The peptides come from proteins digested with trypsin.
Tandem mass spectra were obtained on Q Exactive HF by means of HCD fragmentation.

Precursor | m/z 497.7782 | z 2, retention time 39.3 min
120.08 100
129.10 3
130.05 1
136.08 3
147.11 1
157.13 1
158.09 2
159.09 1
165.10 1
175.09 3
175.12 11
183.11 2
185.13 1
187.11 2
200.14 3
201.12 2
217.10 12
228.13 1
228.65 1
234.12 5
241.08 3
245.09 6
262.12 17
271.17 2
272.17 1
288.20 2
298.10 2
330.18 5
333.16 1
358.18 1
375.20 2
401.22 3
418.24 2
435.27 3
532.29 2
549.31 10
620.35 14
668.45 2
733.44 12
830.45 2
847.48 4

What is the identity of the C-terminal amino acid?
It is arginine (R).

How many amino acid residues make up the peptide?
Length: 8 residues.

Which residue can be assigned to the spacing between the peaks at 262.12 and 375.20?
The gap comes to 113.08. The residue that fits is leucine or isoleucine (L/I), residue mass 113.08.

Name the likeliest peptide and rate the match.
* FNLANFIR	99%

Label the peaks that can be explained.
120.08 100 imm. F
129.10 3 ?
130.05 1 ?
136.08 3 ?
147.11 1 ?
157.13 1 LA-CO internal
158.09 2 y1-NH3
159.09 1 ?
165.10 1 ?
175.09 3 ?
175.12 11 y1
183.11 2 ?
185.13 1 LA internal
187.11 2 ?
200.14 3 NL-CO internal
201.12 2 ?
217.10 12 ?
228.13 1 NL internal
228.65 1 ?
234.12 5 a2
241.08 3 ?
245.09 6 b2-NH3
262.12 17 b2
271.17 2 y2-NH3
272.17 1 ?
288.20 2 y2
298.10 2 ?
330.18 5 ?
333.16 1 ANF internal
358.18 1 b3-NH3
375.20 2 b3
401.22 3 ?
418.24 2 y3-NH3
435.27 3 y3
532.29 2 y4-NH3
549.31 10 y4
620.35 14 y5
668.45 2 ?
733.44 12 y6
830.45 2 y7-NH3
847.48 4 y7